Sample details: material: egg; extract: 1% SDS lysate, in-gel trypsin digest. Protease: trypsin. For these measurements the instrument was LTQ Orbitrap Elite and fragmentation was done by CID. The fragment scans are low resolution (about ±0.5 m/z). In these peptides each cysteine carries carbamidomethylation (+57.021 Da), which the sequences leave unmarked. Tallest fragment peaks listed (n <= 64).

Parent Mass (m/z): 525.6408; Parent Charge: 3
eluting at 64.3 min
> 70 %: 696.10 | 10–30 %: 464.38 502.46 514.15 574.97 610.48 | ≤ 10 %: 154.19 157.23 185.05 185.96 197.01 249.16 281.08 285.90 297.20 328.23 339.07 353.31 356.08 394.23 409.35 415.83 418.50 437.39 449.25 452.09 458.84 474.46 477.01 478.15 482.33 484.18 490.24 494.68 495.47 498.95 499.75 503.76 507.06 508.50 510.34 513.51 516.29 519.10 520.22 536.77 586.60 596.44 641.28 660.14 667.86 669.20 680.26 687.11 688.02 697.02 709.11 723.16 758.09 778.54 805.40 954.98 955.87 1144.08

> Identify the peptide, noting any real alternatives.
ALGNAGHPASIKPITK, probability 99%

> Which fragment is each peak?
b2 at 185.05; b5-H2O at 409.35; y14 3+ at 464.38; y9 2+ at 478.15; b6 at 484.18; y11 2+ at 574.97; y5 at 586.60; y12 2+ at 610.48; y14-H2O 2+ at 687.11; y14 2+ at 696.10

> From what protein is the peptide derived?
Vitellogenin (vtg1, Q92093), residues 483 to 498; the same sequence is also encoded elsewhere (other genes: 42).